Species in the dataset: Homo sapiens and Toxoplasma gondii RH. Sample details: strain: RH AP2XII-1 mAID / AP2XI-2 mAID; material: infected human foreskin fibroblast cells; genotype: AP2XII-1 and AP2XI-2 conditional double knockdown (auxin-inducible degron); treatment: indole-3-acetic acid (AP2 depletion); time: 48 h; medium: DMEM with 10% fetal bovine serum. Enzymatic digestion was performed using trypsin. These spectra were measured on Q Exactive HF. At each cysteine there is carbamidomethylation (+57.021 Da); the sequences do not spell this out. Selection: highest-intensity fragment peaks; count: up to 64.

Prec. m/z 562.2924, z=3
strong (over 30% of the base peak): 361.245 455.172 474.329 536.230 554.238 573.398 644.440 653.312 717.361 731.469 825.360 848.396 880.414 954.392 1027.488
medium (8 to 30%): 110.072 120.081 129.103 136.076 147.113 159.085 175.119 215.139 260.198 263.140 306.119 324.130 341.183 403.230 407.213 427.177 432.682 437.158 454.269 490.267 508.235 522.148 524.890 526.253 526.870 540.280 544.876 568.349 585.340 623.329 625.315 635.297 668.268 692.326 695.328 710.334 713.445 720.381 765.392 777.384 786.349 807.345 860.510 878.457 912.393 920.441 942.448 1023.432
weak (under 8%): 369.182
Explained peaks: 147.113 is y1, 260.198 is y2, 361.245 is y3, 474.329 is y4, 573.398 is y5, 644.440 is y6, 731.469 is y7, 860.510 is y8, 324.130 is b3, 455.172 is b4, 554.238 is b5, 653.312 is b6, 710.334 is b7, 825.360 is b8, 954.392 is b9, 129.103 is y1-H2O, 306.119 is b3-H2O, 437.158 is b4-H2O, 536.230 is b5-H2O, 635.297 is b6-H2O, 692.326 is b7-H2O, 807.345 is b8-H2O, 1023.432 is b10-H2O, 427.177 is a4, 625.315 is a6, 215.139 is int(IT), 110.072 is imm H
Proposed sequence: EGHMVVGDESAVITLK (firm)
PTMs: none
Molecular formula: C72H121N19O25S
Calculated mass: 1683.8502 Da
Precursor mass error: +3.1 ppm
Matched intensity: 59%
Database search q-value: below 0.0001
Protein: Nuclear factor NF7 (BN1205_002980, B9QD54)
Protein's organism: Toxoplasma gondii
Measured neutral mass: 1683.855 Da